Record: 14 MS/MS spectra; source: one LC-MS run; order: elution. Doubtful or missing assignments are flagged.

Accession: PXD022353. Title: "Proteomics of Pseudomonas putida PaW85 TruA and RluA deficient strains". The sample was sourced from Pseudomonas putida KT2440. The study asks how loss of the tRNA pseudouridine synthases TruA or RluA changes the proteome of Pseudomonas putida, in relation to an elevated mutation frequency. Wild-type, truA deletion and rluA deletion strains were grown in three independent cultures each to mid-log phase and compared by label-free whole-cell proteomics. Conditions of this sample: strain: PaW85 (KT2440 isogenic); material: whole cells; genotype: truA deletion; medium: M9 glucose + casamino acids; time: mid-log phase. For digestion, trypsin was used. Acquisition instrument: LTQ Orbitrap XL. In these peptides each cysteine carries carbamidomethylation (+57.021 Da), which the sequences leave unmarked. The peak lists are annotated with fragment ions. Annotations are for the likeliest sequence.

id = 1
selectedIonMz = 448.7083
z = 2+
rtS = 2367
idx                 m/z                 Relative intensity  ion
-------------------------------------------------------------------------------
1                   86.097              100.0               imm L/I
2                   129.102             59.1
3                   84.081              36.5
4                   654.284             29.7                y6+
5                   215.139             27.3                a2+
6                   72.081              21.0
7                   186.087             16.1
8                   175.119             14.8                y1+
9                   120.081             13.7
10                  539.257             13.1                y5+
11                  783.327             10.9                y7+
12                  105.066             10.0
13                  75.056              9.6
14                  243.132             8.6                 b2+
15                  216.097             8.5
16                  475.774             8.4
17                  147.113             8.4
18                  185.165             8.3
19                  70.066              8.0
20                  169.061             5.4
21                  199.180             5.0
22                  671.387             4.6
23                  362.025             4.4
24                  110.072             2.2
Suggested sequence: LEDGSGYR
ID confidence: high, 85%
Other possibilities: something else (very low, 15%)

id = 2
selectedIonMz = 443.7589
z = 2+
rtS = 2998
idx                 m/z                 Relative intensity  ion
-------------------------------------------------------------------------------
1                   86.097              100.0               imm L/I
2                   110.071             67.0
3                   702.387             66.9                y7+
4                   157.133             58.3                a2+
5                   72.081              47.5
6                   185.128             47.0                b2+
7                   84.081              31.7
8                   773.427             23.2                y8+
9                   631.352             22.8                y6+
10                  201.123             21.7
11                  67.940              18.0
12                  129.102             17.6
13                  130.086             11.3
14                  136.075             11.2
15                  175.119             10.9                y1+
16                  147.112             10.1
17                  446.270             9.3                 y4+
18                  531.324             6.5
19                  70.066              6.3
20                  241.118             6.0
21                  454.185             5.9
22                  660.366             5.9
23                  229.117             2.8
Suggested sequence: LAAGQGLTR
ID confidence: high, 95%

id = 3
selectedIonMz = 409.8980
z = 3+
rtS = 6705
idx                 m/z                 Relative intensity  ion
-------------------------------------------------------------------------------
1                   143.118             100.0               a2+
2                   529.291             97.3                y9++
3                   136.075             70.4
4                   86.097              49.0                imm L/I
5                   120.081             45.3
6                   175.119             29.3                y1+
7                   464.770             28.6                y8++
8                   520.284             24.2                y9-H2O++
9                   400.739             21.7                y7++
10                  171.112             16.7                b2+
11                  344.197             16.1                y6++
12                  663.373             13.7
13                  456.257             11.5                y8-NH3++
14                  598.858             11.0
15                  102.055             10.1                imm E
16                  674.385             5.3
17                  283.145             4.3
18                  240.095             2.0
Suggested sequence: GIEQLAGLRDR
ID confidence: high, 95%

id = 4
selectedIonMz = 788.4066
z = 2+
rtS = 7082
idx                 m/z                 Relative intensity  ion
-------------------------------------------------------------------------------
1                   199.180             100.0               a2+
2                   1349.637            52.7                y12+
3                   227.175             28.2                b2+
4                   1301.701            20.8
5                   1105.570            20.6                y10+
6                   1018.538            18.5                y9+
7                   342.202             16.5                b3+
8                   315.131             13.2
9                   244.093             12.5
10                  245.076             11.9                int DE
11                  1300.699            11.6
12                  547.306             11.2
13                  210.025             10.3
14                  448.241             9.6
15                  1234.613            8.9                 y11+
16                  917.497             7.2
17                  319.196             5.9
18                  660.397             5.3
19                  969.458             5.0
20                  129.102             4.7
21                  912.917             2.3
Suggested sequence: LLDESLPSNTLM(+15.99)AR
ID confidence: high, 90%

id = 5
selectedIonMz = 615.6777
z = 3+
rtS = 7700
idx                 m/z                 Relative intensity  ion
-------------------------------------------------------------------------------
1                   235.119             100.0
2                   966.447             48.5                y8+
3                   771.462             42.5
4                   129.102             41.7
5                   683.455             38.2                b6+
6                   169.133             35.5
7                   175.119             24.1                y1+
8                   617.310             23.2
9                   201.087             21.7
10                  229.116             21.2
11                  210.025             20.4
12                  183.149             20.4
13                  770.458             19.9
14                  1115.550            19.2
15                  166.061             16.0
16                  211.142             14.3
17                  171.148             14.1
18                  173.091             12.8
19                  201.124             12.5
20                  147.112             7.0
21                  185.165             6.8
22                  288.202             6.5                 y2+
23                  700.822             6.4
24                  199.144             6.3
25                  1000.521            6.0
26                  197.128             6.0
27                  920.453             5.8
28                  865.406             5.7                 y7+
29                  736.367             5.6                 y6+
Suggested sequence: LRTLAKPVTEFDDALR
ID confidence: low, 45%
Other possibilities: LRTIAKPVTEFDDALR (low, 45%)
The sequence fits with Ile and with Leu.

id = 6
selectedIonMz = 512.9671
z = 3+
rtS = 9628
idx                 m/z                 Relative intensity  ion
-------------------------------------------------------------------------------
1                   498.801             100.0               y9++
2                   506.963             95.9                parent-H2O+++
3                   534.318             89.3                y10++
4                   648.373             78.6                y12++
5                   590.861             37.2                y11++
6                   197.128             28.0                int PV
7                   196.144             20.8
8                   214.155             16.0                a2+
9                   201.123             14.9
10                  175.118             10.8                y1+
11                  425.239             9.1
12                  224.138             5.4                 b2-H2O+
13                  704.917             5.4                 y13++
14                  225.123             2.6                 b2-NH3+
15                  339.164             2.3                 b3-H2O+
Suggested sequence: QLDIAPVVAEAVRR
ID confidence: high, 90%

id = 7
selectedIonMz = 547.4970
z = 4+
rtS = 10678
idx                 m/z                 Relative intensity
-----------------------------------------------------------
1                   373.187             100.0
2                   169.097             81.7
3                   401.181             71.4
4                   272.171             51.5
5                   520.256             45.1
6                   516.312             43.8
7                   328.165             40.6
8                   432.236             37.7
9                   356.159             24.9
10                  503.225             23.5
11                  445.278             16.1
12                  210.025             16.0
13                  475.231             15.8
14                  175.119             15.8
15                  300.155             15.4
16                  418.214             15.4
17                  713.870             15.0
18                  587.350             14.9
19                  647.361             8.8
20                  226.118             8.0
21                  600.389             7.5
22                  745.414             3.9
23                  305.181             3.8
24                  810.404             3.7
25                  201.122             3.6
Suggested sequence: none found

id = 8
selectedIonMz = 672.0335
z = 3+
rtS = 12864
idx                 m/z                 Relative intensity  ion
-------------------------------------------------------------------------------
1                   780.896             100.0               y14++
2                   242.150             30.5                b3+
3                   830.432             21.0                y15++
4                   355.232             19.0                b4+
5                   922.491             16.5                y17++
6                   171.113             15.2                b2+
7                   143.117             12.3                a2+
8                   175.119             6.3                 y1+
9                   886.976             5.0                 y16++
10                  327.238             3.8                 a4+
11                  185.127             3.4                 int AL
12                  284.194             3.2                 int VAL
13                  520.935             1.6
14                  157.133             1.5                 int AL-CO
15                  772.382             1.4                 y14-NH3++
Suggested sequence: AVALVPSGEWGDRVLAAFR
ID confidence: high, 90%

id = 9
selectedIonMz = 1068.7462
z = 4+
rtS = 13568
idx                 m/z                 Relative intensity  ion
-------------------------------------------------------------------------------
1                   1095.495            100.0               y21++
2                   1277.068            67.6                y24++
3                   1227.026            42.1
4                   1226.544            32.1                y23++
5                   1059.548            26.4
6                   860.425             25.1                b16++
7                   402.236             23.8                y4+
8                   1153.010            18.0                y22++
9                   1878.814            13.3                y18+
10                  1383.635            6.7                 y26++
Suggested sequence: TSDFGHLQYGSSLLNVTFDPTIGEELASYSHDDDGTPASK
ID confidence: low, 60%
Other possibilities: something else (low, 40%)

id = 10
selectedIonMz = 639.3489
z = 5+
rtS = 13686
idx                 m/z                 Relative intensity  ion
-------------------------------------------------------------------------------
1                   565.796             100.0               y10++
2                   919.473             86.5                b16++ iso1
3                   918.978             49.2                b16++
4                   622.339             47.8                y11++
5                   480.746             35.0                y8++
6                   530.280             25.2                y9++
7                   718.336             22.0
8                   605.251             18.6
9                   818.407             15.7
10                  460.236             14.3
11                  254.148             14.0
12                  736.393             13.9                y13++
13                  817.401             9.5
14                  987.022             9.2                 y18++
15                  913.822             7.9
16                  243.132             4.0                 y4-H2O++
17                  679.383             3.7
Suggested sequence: VLELVWQSHKPLGAYDILAVLSEQDGRR
ID confidence: high, 90%

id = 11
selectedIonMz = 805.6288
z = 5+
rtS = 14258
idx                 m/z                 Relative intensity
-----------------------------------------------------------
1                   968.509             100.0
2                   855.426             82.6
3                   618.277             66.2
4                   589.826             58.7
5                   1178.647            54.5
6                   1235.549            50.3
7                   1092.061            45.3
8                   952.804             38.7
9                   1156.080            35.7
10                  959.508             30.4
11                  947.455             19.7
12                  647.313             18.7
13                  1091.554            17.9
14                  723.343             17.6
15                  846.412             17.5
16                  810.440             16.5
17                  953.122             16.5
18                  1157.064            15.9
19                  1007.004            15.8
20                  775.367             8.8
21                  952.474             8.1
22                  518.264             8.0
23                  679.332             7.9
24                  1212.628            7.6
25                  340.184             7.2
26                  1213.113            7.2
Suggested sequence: no confident match

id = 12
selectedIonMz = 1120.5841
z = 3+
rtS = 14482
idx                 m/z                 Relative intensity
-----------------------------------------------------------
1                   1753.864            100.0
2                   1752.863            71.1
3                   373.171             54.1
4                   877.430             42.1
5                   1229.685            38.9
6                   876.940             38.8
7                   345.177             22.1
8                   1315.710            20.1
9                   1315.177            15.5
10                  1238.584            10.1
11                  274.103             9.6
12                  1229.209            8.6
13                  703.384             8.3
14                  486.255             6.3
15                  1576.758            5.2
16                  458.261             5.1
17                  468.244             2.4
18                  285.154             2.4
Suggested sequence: unidentified

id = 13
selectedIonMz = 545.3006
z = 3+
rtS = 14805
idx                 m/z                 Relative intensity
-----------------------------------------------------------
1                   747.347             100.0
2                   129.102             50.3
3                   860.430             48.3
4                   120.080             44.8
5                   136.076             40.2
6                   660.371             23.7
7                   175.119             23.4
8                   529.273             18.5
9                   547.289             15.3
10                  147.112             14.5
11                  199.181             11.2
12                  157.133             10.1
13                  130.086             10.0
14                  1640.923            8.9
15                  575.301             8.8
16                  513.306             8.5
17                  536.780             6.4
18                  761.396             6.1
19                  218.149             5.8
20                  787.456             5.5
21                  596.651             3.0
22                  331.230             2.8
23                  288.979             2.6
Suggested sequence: none found

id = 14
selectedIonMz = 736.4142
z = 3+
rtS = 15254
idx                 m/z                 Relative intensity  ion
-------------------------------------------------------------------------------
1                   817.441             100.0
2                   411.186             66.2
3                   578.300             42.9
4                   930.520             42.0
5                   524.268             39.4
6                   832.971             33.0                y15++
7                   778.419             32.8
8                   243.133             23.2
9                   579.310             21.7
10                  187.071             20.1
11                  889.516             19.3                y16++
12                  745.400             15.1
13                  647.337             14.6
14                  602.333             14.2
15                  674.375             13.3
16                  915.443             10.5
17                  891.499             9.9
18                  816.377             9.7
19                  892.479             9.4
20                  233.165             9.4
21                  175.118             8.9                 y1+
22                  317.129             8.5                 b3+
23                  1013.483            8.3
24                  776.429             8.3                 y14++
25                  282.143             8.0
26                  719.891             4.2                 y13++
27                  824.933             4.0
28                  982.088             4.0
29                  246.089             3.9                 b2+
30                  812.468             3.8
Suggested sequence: NMALILITHDLAVVAETARR
ID confidence: high, 90%